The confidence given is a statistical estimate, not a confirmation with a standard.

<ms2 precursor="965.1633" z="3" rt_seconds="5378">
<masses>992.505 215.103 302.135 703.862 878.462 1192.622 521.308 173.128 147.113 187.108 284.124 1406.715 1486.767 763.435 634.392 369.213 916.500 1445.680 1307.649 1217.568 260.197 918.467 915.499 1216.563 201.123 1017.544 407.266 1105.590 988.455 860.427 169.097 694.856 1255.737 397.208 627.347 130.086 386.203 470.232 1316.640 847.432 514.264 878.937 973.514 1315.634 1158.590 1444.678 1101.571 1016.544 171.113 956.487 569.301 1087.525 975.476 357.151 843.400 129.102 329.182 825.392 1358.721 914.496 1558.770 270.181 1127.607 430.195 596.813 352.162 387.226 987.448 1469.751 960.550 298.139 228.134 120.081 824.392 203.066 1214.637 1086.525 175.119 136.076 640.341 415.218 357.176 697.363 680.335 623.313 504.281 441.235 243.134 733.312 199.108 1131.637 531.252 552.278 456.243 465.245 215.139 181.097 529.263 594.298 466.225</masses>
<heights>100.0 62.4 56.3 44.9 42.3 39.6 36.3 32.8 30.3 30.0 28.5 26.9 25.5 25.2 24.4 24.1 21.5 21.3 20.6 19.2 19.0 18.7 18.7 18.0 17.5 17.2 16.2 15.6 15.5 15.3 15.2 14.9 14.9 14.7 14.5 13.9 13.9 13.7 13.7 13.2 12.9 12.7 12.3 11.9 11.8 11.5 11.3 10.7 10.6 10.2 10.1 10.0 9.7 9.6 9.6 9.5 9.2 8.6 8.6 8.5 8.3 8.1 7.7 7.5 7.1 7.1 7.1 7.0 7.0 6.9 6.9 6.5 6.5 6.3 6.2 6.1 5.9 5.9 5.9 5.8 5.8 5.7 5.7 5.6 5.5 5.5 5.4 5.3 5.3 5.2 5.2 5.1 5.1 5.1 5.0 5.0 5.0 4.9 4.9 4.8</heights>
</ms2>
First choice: (ac)-DAAYLNKVELEAKVDSLNDEINFLK
Confidence: 90%
Close rivals: DAAYLNK(ac)VELEAKVDSLNDEINFLK, probability 10%
Localization is not certain.
Modifications: acetylation on the N-terminus
Formula: C129H205N31O44
Calculated monoisotopic mass: 2892.4757 Da
Error: -2.6 ppm
Share of listed intensity explained: 43%
Bonds covered: 12 of 24
From protein: Keratin, type II cytoskeletal 4 (KRT4, P19013)
Protein positions: 249-273
Protein's organism: Homo sapiens
Observed mass: 2892.468 Da
Interpreted peaks under the best match: 120.081 = immonium F | 129.102 = y1-H2O | 130.086 = y1-NH3 | 136.076 = immonium Y | 147.113 = y1 | 260.197 = y2 | 284.124 = int VDS-H2O | 302.135 = int VDS | 329.182 = int EAK | 357.176 = int EIN | 407.266 = y3 | 415.218 = int VDSL | 430.195 = int DSLN | 504.281 = y4-NH3 | 521.308 = y4 | 596.813 = y10(2+) | 634.392 = y5 | 694.856 = y12-H2O(2+) | 703.862 = y12(2+) | 763.435 = y6 | 878.462 = y7 | 975.476 = y8-NH3 | 992.505 = y8 | 1105.590 = y9 | 1192.622 = y10 | 1307.649 = y11 | 1406.715 = y12 | 1469.751 = b13-H2O

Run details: The sample comes from Homo sapiens. Recorded for this sample: material: saliva; clinical group: healthy; fraction: 7. Fragmentation technique: HCD.